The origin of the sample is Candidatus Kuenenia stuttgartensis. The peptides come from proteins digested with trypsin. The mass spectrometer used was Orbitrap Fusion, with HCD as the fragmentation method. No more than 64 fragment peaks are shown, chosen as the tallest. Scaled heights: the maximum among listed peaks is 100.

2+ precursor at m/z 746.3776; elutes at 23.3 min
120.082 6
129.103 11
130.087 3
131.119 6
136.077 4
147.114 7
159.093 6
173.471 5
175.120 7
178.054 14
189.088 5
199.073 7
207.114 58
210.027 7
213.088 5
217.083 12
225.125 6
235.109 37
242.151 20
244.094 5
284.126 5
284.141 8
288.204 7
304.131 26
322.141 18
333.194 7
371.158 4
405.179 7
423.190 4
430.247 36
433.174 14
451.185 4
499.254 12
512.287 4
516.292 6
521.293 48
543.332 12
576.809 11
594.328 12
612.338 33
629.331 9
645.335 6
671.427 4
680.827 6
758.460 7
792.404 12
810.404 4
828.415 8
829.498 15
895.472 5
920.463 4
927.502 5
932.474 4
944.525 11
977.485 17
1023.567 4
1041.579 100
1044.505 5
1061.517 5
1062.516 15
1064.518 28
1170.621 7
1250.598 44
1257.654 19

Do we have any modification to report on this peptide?
None to report.

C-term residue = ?
Arginine (R).

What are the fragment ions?
175.120 -> y1, 516.292 -> y4, 645.335 -> y5, 792.404 -> y6, 920.463 -> y7, 977.485 -> y8, 1064.518 -> y9, 1250.598 -> y10, 242.151 -> b2, 680.827 -> y11-H2O++, 225.125 -> b2-NH3, 405.179 -> int(QFE), 120.082 -> Imm-F, 159.093 -> Imm-W

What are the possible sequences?
1. IQWSGQFENQVR (fairly high)

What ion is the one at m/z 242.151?
The peak at m/z 242.151 is assigned to b2, which represents the first 2 residues (IQ), charge 1+.